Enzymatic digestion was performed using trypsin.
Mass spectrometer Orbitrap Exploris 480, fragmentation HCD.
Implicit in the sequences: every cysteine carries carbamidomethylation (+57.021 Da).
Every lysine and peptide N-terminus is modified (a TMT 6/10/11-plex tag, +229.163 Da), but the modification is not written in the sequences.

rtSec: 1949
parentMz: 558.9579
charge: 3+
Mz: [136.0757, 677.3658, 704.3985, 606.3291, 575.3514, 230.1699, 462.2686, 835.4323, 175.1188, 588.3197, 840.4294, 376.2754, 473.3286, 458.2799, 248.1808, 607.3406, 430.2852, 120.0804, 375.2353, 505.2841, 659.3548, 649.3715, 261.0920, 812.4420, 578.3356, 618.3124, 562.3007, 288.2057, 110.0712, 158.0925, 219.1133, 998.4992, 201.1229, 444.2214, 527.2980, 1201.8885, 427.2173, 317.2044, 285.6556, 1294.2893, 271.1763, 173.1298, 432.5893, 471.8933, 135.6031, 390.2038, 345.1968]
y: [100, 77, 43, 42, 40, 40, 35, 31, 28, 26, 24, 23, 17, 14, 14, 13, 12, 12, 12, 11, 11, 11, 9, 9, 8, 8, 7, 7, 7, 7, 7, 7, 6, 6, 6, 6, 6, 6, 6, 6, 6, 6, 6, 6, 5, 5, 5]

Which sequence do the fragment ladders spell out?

Precursor: m/z 558.9579; charge: 3+; neutral mass: 1673.852 Da.

Reading the y ions from the C-terminus, with water plus a proton (19.018) as the start:
y1 175.1188: +156.1010 = R
y2 288.2057: +113.0869 = L/I
y3 375.2353: +87.0296 = S
y4 462.2686: +87.0333 = S
y5 575.3514: +113.0828 = L/I
y6 704.3985: +129.0471 = E
y7 835.4323: +131.0338 = M
y8 998.4992: +163.0669 = Y
Spacing between the final y ion and MH+: 676.36 = an open gap

b ions in order from the N-terminus, measured from a proton (1.007):
b1 317.2044: +316.1971 = S with the terminal +229.16
b3 505.2841: +188.0797 = perhaps G + M, or S + T (order unknown)
b4 606.3291: +101.0450 = T
b5 677.3658: +71.0367 = A
b6 840.4294: +163.0636 = Y

From these steps alone: S(188.0797 Da)TAYMELSSLR. L = Leu or Ile.

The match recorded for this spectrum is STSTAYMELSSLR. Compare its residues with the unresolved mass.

- TS: calculated 188.080, observed 188.0797
Peptide mass: 1673.850 Da (calculated).

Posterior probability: 0.99
Fragment assignments:
ion	m/z
imm. Y	136.0757
b5	677.3658
y6	704.3985
b4	606.3291
y5	575.3514
whole tag	230.1699
y4	462.2686
y7	835.4323
y1	175.1188
b4-18	588.3197
b6	840.4294
y3	375.2353
b3	505.2841
b5-18	659.3548
a5	649.3715
internal ME	261.0920
a4	578.3356
y2	288.2057
y1-17	158.0925
y8	998.4992
internal LS	201.1229
b1	317.2044
y2-17	271.1763
internal LS-28	173.1298